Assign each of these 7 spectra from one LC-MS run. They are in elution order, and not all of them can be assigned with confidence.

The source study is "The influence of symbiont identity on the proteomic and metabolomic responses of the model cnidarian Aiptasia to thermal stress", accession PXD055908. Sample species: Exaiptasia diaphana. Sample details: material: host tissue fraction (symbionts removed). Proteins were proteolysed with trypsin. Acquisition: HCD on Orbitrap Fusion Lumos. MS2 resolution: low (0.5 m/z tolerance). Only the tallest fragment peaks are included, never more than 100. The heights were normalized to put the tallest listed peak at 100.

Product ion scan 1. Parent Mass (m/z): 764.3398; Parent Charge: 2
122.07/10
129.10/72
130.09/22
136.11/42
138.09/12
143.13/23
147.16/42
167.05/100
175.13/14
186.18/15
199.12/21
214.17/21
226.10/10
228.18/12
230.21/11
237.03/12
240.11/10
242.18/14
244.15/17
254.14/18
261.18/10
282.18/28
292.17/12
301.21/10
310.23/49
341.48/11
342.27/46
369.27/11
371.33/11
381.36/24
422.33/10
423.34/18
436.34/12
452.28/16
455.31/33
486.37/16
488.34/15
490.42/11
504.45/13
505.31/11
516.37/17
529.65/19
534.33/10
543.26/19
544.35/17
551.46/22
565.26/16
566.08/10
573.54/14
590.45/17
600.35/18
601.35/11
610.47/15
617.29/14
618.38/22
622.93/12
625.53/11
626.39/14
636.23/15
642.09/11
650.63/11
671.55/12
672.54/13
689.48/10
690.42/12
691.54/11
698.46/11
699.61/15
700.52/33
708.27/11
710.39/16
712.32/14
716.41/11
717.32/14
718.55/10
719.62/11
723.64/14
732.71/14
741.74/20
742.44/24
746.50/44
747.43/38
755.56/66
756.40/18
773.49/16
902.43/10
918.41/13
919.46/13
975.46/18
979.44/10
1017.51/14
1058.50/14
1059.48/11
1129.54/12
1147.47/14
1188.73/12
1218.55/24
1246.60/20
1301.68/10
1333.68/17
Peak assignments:
m/z 147.16: y1 +K
m/z 310.23: y2 +Y
m/z 381.36: y3 +A
m/z 452.28: y4 +A
m/z 610.47: y6 +GT
m/z 773.49: y7 +Y
m/z 902.43: y8 +E
m/z 1017.51: y9 +D
m/z 573.54: y10++ +Q
m/z 1246.60: y11 +T
m/z 1333.68: y12 +S
m/z 282.18: b2 +H[Carbamidomethyl]S
m/z 626.39: b5 +TQD
m/z 918.41: b7 +EY
m/z 975.46: b8 +G
m/z 1147.47: b10 +TA
m/z 1218.55: b11 +A
m/z 129.10: y1-H2O
m/z 292.17: y2-H2O
m/z 1058.50: b9-H2O
m/z 1129.54: b10-H2O
m/z 167.05: a1
m/z 254.14: a2
m/z 755.56: precursor-H2O++
m/z 136.11: immonium Y
Possible sequences:
  H[Carbamidomethyl]STQDEYGTAAYK (confidence 0.55)
  [Carbamidomethyl]-HSTQDEYGTAAYK (confidence 0.25)
  something unlisted (confidence 0.20)
These differ only in where the modification sits.

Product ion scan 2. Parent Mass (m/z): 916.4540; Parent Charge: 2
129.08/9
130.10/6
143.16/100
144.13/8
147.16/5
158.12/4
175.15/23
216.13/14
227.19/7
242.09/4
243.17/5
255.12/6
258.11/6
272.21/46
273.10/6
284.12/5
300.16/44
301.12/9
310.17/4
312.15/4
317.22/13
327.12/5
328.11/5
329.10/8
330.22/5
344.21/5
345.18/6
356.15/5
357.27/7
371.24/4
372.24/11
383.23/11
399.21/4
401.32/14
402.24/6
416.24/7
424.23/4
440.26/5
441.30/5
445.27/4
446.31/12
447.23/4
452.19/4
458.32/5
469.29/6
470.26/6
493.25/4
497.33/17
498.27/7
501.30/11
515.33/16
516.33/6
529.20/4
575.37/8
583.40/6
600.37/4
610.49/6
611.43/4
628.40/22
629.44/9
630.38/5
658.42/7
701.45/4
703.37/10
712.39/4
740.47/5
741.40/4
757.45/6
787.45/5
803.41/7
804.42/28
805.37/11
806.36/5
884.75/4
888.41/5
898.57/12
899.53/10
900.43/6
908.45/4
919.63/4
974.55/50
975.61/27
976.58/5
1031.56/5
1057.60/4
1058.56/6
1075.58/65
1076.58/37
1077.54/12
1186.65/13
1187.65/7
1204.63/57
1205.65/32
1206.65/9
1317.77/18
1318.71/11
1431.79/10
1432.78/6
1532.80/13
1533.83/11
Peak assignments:
m/z 175.15: y1 +R
m/z 317.22: y3 +AA
m/z 446.31: y4 +E
m/z 575.37: y5 +E
m/z 703.37: y6 +Q
m/z 804.42: y7 +T
m/z 974.55: y9 +GL
m/z 1075.58: y10 +T
m/z 1204.63: y11 +E
m/z 1317.77: y12 +L
m/z 1431.79: y13 +N
m/z 1532.80: y14 +T
m/z 300.16: b2 +[Carbamidomethyl]-LE
m/z 401.32: b3 +T
m/z 515.33: b4 +N
m/z 628.40: b5 +L
m/z 757.45: b6 +E
m/z 158.12: y1-NH3
m/z 787.45: y7-NH3
m/z 1057.60: y10-H2O
m/z 1058.56: y10-NH3
m/z 1186.65: y11-H2O
m/z 383.23: b3-H2O
m/z 497.33: b4-H2O
m/z 610.49: b5-H2O
m/z 740.47: b6-NH3
m/z 143.16: a1
m/z 272.21: a2
m/z 600.37: a5
m/z 447.23: y4 M+1
m/z 516.33: b4 M+1
m/z 629.44: b5 M+1
m/z 805.37: y7 M+1
m/z 975.61: y9 M+1
m/z 1076.58: y10 M+1
m/z 1205.65: y11 M+1
m/z 1318.71: y12 M+1
m/z 1432.78: y13 M+1
m/z 1533.83: y14 M+1
Possible sequences:
  [Carbamidomethyl]-LETNLETGLTQEEAAR (confidence 0.35)
  LE[Carbamidomethyl]TNLETGLTQEEAAR (confidence 0.30)
  something unlisted (confidence 0.35)
These differ only in where the modification sits.

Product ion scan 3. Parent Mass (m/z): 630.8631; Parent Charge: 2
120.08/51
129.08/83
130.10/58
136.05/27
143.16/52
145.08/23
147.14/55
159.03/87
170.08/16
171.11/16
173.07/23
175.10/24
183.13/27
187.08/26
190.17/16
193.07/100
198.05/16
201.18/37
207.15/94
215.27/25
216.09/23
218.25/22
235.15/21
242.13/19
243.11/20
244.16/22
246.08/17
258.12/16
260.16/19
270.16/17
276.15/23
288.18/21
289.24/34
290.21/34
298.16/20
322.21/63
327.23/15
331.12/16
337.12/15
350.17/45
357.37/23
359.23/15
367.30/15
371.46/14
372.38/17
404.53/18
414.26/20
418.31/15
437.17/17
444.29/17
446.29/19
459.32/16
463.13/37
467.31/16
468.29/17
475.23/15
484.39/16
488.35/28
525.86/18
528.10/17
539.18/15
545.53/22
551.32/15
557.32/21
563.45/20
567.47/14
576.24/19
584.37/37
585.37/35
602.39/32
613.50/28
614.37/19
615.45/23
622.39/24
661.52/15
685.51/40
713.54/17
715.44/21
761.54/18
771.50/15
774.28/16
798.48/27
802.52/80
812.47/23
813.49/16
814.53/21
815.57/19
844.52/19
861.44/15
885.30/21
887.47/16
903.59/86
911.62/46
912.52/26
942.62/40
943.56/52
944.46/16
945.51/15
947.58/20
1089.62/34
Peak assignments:
m/z 147.14: y1 +K
m/z 218.25: y2 +A
m/z 331.12: y3 +I
m/z 244.16: y5++ +GV
m/z 584.37: y6 +P
m/z 685.51: y7 +T
m/z 798.48: y8 +L
m/z 911.62: y9 +L
m/z 350.17: b2 +[Carbamidomethyl]-YE
m/z 463.13: b3 +L
m/z 576.24: b4 +L
m/z 129.08: y1-H2O
m/z 193.07: a1
m/z 322.21: a2
m/z 136.05: immonium Y
Possible sequences:
  [Carbamidomethyl]-YELLTPGVIAK (confidence 0.65)
  YE[Carbamidomethyl]LLTPGVIAK (confidence 0.10)
  something unlisted (confidence 0.25)
These differ only in where the modification sits.

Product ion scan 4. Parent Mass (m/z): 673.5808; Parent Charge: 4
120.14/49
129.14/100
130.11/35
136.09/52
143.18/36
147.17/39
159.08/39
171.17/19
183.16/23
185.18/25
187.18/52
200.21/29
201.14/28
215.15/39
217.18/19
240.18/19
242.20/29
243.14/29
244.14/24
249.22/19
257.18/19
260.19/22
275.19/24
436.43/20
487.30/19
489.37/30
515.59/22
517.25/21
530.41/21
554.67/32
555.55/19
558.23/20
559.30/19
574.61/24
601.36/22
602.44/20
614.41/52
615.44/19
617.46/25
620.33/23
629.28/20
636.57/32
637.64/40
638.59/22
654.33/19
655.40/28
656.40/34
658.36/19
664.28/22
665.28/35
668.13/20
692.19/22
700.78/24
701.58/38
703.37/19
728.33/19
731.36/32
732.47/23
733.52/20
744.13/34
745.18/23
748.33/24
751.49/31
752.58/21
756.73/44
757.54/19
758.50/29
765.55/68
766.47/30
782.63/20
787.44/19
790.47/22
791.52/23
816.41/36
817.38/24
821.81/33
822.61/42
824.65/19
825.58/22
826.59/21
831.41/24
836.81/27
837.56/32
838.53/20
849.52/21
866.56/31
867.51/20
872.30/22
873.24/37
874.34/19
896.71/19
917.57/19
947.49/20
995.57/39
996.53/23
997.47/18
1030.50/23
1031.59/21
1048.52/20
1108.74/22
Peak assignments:
m/z 147.17: y1 +K
m/z 275.19: y2 +K
m/z 517.25: y4 +EL
m/z 614.41: y5 +P
m/z 751.49: y6 +H
m/z 866.56: y7 +D
m/z 995.57: y8 +E
m/z 1108.74: y9 +L
m/z 636.57: y10++ +Y
m/z 765.55: y12++ +EE
m/z 821.81: y13++ +I
m/z 200.21: b2 +AQ
m/z 816.41: b7
m/z 947.49: b8 +M
m/z 1048.52: b9 +T
m/z 129.14: y1-H2O
m/z 849.52: y7-NH3
m/z 183.16: b2-NH3
m/z 120.14: immonium F
m/z 136.09: immonium Y
m/z 615.44: y5 M+1
m/z 817.38: b7 M+1
m/z 867.51: y7 M+1
m/z 996.53: y8 M+1
Possible sequences:
  AQKPFEDMTIEEYLEDHPELKK as its M+1 isotope (confidence 0.99)
Taxon: Exaiptasia diaphana

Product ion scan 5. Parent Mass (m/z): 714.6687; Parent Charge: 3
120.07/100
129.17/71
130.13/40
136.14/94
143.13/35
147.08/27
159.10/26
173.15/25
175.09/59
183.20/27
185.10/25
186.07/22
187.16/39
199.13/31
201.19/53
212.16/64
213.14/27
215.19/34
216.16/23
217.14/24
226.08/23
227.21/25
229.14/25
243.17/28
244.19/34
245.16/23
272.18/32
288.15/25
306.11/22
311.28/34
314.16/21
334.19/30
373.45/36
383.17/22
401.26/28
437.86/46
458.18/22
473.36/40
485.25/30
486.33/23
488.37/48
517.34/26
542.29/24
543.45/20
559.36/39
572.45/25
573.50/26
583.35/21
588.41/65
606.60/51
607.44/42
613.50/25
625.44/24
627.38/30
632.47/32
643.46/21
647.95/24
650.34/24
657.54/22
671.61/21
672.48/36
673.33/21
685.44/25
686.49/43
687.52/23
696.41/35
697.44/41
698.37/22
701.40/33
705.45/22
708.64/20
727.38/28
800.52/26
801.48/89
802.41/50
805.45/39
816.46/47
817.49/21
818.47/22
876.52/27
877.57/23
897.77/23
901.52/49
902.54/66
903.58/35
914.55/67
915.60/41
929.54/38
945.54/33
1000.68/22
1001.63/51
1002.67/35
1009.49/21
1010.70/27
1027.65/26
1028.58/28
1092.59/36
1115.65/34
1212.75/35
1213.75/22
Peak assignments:
m/z 175.09: y1 +R
m/z 901.52: y6
m/z 1115.65: y8 +LT
m/z 201.19: b2 +EA
m/z 272.18: b3 +A
m/z 559.36: b6 +TEG
m/z 1027.65: b10
m/z 183.20: b2-H2O
m/z 727.38: b7-H2O
m/z 173.15: a2
m/z 244.19: a3
m/z 136.14: immonium Y
Possible sequences:
  EAATEGE[Carbamidomethyl]GPKLTMM[Oxidation]REYR (confidence 0.10)
  EAATEGEGPK[Carbamidomethyl]LTMM[Oxidation]REYR (confidence 0.10)
  EAATE[Carbamidomethyl]GEGPKLTMM[Oxidation]REYR (confidence 0.05)
  something unlisted (confidence 0.75)
These differ only in where the modification sits.

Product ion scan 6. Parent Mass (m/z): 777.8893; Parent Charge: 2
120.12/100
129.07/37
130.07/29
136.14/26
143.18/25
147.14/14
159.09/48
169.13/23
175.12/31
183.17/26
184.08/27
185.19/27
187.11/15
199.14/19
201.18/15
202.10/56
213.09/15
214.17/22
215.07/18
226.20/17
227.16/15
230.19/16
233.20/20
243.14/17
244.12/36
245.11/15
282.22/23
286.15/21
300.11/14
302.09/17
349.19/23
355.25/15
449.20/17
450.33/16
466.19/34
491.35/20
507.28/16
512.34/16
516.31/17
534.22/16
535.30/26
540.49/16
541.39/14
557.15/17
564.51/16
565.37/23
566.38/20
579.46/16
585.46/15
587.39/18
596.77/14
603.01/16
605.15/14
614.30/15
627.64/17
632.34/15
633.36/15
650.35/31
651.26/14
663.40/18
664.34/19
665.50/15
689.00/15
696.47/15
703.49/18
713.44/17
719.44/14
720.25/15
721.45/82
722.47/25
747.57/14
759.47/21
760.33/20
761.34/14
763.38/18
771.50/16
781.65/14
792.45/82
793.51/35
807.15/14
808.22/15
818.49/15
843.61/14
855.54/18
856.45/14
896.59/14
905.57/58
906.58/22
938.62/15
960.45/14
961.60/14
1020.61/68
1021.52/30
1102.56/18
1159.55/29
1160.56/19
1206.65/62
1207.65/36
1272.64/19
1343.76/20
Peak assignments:
m/z 175.12: y1 +R
m/z 466.19: y4 +SFG
m/z 565.37: y5 +V
m/z 664.34: y6 +V
m/z 721.45: y7 +G
m/z 792.45: y8 +A
m/z 905.57: y9 +L
m/z 1020.61: y10 +D
m/z 1206.65: y11 +W
m/z 202.10: b2 +[Carbamidomethyl]-SG
m/z 349.19: b3 +F
m/z 535.30: b4 +W
m/z 650.35: b5 +D
m/z 763.38: b6 +L
m/z 214.17: y2-H2O
m/z 449.20: y4-NH3
m/z 184.08: b2-H2O
m/z 632.34: b5-H2O
m/z 507.28: a4
m/z 120.12: immonium F
m/z 159.09: immonium W
m/z 651.26: b5 M+1
m/z 722.47: y7 M+1
m/z 793.51: y8 M+1
m/z 906.58: y9 M+1
m/z 1021.52: y10 M+1
m/z 1207.65: y11 M+1
Possible sequences:
  [Carbamidomethyl]-SGFWDLAGVVSFGR (confidence 0.75)
  something unlisted (confidence 0.25)

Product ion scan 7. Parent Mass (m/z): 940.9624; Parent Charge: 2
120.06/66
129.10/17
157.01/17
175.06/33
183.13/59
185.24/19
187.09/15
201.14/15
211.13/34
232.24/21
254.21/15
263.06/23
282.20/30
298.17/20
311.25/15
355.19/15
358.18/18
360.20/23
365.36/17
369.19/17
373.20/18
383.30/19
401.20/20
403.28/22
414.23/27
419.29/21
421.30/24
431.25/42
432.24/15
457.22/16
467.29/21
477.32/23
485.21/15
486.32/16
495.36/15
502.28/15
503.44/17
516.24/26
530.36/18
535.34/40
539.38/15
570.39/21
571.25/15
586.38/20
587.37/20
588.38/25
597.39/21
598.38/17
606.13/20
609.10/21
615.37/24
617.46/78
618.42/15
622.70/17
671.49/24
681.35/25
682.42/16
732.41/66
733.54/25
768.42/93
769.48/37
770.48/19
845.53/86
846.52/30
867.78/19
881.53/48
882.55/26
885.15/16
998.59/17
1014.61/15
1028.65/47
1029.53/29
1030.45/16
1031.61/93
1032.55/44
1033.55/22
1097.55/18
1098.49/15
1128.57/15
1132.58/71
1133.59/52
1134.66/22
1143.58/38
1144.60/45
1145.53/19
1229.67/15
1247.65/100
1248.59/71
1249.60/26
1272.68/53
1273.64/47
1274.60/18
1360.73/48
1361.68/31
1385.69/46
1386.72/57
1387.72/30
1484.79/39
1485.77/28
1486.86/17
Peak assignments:
m/z 175.06: y1 +R
m/z 232.24: y2 +G
m/z 360.20: y3 +Q
m/z 431.25: y4 +A
m/z 530.36: y5 +V
m/z 617.46: y6 +S
m/z 732.41: y7 +D
m/z 845.53: y8 +L
m/z 1031.61: y9 +W
m/z 1132.58: y10 +T
m/z 1247.65: y11 +D
m/z 1360.73: y12 +L
m/z 419.29: b4
m/z 1229.67: y11-H2O
m/z 401.20: b4-H2O
m/z 502.28: b5-H2O
m/z 615.37: b6-H2O
m/z 129.10: a2
m/z 414.23: y4-NH3 or y8-H2O++
m/z 120.06: immonium F
m/z 432.24: y4 M+1
m/z 618.42: y6 M+1
m/z 733.54: y7 M+1
m/z 846.52: y8 M+1
m/z 1032.55: y9 M+1
m/z 1133.59: y10 M+1
m/z 1248.59: y11 M+1
m/z 1361.68: y12 M+1
Possible sequences:
  VGFDTLDTWLDSVAQGR as its M+1 isotope (confidence 0.99)
Taxon: Exaiptasia diaphana